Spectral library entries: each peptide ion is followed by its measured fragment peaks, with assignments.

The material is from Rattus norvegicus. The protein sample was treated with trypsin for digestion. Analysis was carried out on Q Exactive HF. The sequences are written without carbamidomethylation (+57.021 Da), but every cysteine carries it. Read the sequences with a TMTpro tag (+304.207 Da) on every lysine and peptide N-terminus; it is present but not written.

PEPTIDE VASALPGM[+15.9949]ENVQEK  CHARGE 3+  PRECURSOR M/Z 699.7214
(155.082,5) = internal PG
(186.124,3)
(230.170,4)
(233.180,2)
(238.119,2)
(244.093,2) = internal EN
(277.085,3) = internal M[+15.9949]E
(302.117,12) = internal PGM[+15.9949]
(305.215,5) = cleaved tag
(367.161,3)
(376.288,3) = a1
(388.288,3)
(391.128,2) = internal M[+15.9949]EN
(403.165,3)
(404.283,12) = b1
(431.159,15) = internal PGM[+15.9949]E
(436.182,2)
(450.317,2)
(451.320,26) = y1
(464.179,2)
(475.320,7) = b2
(481.204,5)
(500.181,3)
(517.208,3)
(528.175,3)
(544.341,4) = b3-H2O
(545.203,11) = internal PGM[+15.9949]EN
(546.181,2)
(552.278,2)
(562.352,20) = b3
(579.359,2)
(580.274,6)
(580.363,26) = y2
(599.249,2)
(605.394,7) = a4
(615.379,11) = b4-H2O
(616.276,3)
(632.386,4)
(633.389,65) = b4
(644.272,7) = internal PGM[+15.9949]ENV
(690.411,4) = y3-H2O
(691.394,15) = y3-NH3
(707.419,2)
(708.421,35) = y3
(718.406,3)
(718.478,11) = a5
(745.471,6)
(746.473,100) = b5
(807.490,11) = y4
(900.547,5) = b7
(904.505,2) = y5-NH3
(921.532,6) = y5
(1047.583,2) = b8
(1050.576,3) = y6
(1121.687,2)
(1131.569,2)
(1270.660,4)
(1287.685,8) = y9-CH4SO
(1325.739,2) = b11-CH4SO
(1334.660,3) = y9-NH3
(1351.685,7) = y9
(1379.816,6)
(1389.735,2) = b11
(1397.854,2)
Confidence: very high, 99%

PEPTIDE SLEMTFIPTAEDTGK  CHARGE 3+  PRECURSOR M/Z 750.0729
(110.071,3)
(120.081,75) = immonium F
(145.097,2) = internal TA-CO
(155.082,3) = internal TA-H2O
(171.113,12) = internal PT-CO
(173.092,4) = internal TA
(181.097,12) = internal PT-H2O
(199.108,11) = internal PT
(201.087,3) = internal AE
(215.085,8)
(221.128,2)
(230.170,5)
(233.180,3)
(252.135,13) = internal PTA-H2O
(270.145,6) = internal PTA
(305.215,5) = cleaved tag
(316.115,2) = internal AED
(326.117,2)
(353.707,2) = y4-H2O²⁺
(371.193,3)
(386.730,2)
(388.288,2)
(392.247,7) = b1
(399.188,9) = internal PTAE
(417.161,3) = internal TAED
(451.320,17) = y1
(505.331,14) = b2
(508.342,40) = y2
(514.215,10) = internal PTAED
(591.379,3) = y3-H2O
(597.252,2)
(606.379,3) = a3
(609.390,36) = y3
(615.263,2) = internal PTAEDT
(634.374,55) = b3
(686.367,6)
(704.391,3)
(706.406,6) = y4-H2O
(717.416,2)
(724.417,33) = y4
(737.420,3) = a4
(765.414,41) = b4
(820.456,4)
(822.432,8)
(830.440,2)
(835.448,7) = y5-H2O
(838.467,7) = a5
(848.451,100) = b5-H2O
(853.459,26) = y5
(866.462,85) = b5
(906.485,2) = y6-H2O
(924.497,21) = y6
(967.534,3)
(969.503,6)
(985.535,19) = a6
(995.519,39) = b6-H2O
(1007.534,3) = y7-H2O
(1013.531,78) = b6
(1025.544,12) = y7
(1035.529,6)
(1098.621,7) = a7
(1104.588,14) = y8-H2O
(1122.598,85) = y8
(1126.615,32) = b7
Confidence: very high, 99%

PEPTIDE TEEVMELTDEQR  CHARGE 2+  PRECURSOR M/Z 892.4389
(110.071,5)
(138.055,7)
(141.102,3)
(169.097,4)
(175.119,8) = y1
(204.087,3)
(226.119,4)
(230.170,11)
(232.177,3)
(233.181,5)
(240.134,5)
(297.156,2)
(303.178,10) = y2
(305.215,10) = cleaved tag
(323.225,8)
(369.177,2)
(388.288,3)
(390.304,3)
(406.263,3) = b1
(418.299,7)
(432.220,15) = y3
(451.320,16)
(452.284,4)
(535.305,3) = b2
(549.339,2)
(661.458,6)
(662.460,9)
(664.348,6) = b3
(678.399,2)
(728.415,2)
(761.380,5) = y6
(763.417,7) = b4
(858.460,2)
(870.423,2)
(883.433,3) = precursor-H2O²⁺
(890.420,2) = y7
(894.456,4) = b5
(937.483,2)
(1010.535,3)
(1021.460,4) = y8
(1023.500,10) = b6
(1094.572,3)
(1120.531,5) = y9
(1122.567,9)
(1136.582,4) = b7
(1249.575,5) = y10
(1352.662,5) = b9
(1378.615,4) = y11
(1479.655,2)
(1480.702,2)
(1542.900,2)
(1554.702,4)
(1605.695,5)
(1608.730,3)
(1610.717,6)
(1613.931,2)
(1622.720,42)
(1626.899,4)
(1627.738,54)
(1653.743,4)
(1765.975,3)
(1783.862,100) = precursor
(1810.059,8)
(1881.092,3)
Confidence: very high, 99%